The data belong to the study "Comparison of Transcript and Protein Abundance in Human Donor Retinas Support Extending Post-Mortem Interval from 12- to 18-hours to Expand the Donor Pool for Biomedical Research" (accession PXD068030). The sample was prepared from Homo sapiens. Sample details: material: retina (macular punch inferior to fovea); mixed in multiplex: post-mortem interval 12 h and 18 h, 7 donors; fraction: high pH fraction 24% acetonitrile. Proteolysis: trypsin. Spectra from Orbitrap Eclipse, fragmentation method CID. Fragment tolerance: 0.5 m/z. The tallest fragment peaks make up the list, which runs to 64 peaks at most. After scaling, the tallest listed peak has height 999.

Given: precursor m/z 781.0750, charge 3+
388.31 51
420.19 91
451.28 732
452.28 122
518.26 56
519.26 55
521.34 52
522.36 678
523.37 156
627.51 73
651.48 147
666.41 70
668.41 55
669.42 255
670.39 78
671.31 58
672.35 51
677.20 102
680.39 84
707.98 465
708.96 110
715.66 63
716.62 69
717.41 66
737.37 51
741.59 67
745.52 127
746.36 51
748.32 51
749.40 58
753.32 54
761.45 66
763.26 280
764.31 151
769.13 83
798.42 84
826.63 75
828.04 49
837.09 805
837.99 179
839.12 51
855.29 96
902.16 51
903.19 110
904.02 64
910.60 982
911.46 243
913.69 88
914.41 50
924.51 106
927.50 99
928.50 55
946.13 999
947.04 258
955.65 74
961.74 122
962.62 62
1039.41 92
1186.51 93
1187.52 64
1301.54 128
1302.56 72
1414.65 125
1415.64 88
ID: [TMTpro]-LYDDIDFDIEEFAK[TMTpro] [0.99]
Modified residues: a TMTpro tag on the N-terminus and a TMTpro tag on K14 | Elemental formula: C96[13C]14H163N17[15N]4O34 | Calculated monoisotopic mass: 2340.2022 Da | Error: +0.4 ppm | Backbone bonds with an ion: 9 of 13 | Taxon: Homo sapiens | Measured neutral mass: 2340.203 Da | Stretches of unproven order: L1-I5
Peak identities:
388.31 51 unassigned
420.19 91 unassigned
451.28 732 y1
452.28 122 y1 M+1
518.26 56 unassigned
519.26 55 unassigned
521.34 52 unassigned
522.36 678 y2
523.37 156 y2 M+1
627.51 73 unassigned
651.48 147 b8++ or y3-H2O
666.41 70 unassigned
668.41 55 a3
669.42 255 y3
670.39 78 y3 M+1
671.31 58 unassigned
672.35 51 unassigned
677.20 102 unassigned
680.39 84 unassigned
707.98 465 b9++
708.96 110 unassigned
715.66 63 unassigned
716.62 69 unassigned
717.41 66 unassigned
737.37 51 unassigned
741.59 67 unassigned
745.52 127 unassigned
746.36 51 unassigned
748.32 51 unassigned
749.40 58 unassigned
753.32 54 unassigned
761.45 66 unassigned
763.26 280 unassigned
764.31 151 unassigned
769.13 83 unassigned
798.42 84 y4
826.63 75 unassigned
828.04 49 b11-H2O++
837.09 805 b11++
837.99 179 unassigned
839.12 51 unassigned
855.29 96 unassigned
902.16 51 unassigned
903.19 110 unassigned
904.02 64 unassigned
910.60 982 b12++
911.46 243 unassigned
913.69 88 unassigned
914.41 50 unassigned
924.51 106 b5
927.50 99 y5
928.50 55 y5 M+1
946.13 999 b13++
947.04 258 unassigned
955.65 74 unassigned
961.74 122 unassigned
962.62 62 unassigned
1039.41 92 b6
1186.51 93 b7
1187.52 64 b7 M+1
1301.54 128 b8
1302.56 72 unassigned
1414.65 125 b9
1415.64 88 b9 M+1